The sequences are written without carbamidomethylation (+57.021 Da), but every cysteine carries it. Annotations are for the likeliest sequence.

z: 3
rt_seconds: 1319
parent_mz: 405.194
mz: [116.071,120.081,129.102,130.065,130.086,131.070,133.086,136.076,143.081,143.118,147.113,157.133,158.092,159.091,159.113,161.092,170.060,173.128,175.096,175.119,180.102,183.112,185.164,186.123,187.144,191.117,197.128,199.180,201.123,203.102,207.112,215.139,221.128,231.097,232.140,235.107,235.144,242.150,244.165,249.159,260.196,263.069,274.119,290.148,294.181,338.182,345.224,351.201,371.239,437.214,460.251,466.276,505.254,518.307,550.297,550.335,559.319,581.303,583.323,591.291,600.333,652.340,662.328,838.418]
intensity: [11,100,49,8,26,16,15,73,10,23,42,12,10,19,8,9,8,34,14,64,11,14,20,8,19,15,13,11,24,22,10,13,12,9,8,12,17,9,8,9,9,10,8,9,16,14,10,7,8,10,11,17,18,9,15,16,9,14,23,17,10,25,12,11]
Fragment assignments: 175.12 y1, 338.18 y2, 466.28 y3, 581.30 y4, 652.34 y5, 838.42 y6, 158.09 y1-NH3, 197.13 b2-CH4SO, 136.08 immonium Y, 159.09 immonium W
Best candidate: IM[+15.9949]DWADKYR, 50%; alternatively VM[+15.9949]EWADKYR, 50%

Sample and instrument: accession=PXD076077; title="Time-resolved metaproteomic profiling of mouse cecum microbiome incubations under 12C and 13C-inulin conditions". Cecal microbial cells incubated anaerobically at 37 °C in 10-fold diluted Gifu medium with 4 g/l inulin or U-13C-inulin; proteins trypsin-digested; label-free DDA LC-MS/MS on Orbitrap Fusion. The proteins underwent trypsin digestion. Data were collected with HCD fragmentation on Orbitrap Fusion.